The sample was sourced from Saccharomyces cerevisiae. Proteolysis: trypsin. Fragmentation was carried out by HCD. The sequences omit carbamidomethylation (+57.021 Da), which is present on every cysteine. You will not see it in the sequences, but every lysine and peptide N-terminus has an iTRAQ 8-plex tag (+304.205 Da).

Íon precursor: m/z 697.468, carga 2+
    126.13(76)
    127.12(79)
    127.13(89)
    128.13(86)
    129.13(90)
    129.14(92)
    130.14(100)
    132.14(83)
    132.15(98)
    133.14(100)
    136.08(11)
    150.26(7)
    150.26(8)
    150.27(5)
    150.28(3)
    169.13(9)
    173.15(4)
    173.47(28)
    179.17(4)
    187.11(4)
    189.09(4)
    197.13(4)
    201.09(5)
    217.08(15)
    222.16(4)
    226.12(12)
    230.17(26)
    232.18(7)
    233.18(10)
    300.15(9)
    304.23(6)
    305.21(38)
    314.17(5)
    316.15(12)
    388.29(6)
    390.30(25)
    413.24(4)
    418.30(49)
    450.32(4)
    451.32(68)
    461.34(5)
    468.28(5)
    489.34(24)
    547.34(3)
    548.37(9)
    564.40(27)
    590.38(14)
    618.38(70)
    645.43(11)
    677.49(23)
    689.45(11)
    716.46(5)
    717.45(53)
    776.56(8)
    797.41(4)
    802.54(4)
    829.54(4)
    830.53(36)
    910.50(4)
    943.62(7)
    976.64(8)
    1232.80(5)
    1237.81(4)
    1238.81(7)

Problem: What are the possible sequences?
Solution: {"LAEVLIK": "95%", "LAEVLLK": "5%"}

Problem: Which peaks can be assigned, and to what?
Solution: 300.15 (internal AEV); 305.21 (whole tag); 390.30 (a1); 413.24 (internal AEVL); 418.30 (b1); 451.32 (y1); 461.34 (a2); 489.34 (b2); 564.40 (y2); 590.38 (a3); 618.38 (b3); 677.49 (y3); 689.45 (a4); 717.45 (b4); 776.56 (y4); 802.54 (a5); 830.53 (b5); 943.62 (b6); 976.64 (y6)

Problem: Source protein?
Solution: Glutamine--tRNA ligase (GLN4, P13188), residues 333 to 339 (other genes whose proteins hold it: 1).

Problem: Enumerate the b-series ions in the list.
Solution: b1, b2, b3, b4, b5 and b6.

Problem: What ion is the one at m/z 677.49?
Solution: m/z 677.49 corresponds to y3, i.e. the last 3 residues (LIK), charge 1+.

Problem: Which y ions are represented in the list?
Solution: y1, y2, y3, y4 and y6.